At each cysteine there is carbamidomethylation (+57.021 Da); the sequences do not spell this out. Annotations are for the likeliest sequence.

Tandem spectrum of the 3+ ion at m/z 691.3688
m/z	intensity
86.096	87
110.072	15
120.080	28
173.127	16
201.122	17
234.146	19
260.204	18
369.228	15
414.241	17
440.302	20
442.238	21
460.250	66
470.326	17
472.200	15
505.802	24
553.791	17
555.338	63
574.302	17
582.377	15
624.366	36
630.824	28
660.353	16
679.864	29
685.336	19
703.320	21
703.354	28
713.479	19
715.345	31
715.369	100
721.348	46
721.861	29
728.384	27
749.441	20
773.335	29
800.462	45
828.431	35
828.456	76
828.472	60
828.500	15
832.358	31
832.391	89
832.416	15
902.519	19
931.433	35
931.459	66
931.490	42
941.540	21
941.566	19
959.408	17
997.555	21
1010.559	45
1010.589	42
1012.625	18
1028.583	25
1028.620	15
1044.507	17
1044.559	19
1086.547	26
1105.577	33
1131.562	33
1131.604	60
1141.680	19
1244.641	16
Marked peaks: 234.146 = y2; 703.320 = y6; 832.358 = y7; 931.433 = y8; 1044.507 = y9; 1131.562 = y10; 1244.641 = y11; 440.302 = b4; 715.345 = b6; 828.431 = b7; 941.540 = b8; 442.238 = y4-H2O; 1010.559 = b9-H2O; 472.200 = internal-VEEN; 86.096 = immonium L/I
Suggested sequence: RAIVDCIISIVEENPESK
Probability correct: 99%
Theoretical neutral mass: 2071.0620 Da
Intensity explained: 23%
Protein: Coatomer subunit gamma-2 (COPG2, Q9UBF2)
Location: 415-432
Organism: Homo sapiens
Neutral mass: 2071.085 Da
Order not shown by the fragments: R1-V4, D5-C6, E13-E16, S17-K18

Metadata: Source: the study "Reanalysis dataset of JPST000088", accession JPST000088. In terms of species, the sample is from Homo sapiens. Raw data were re-searched with three search engines and a combined score under target-decoy FDR control. Runs are repeated analyses of the same fibroblast line, with no experimental groups. The enzyme used for digestion was trypsin. MS used: TripleTOF 5600.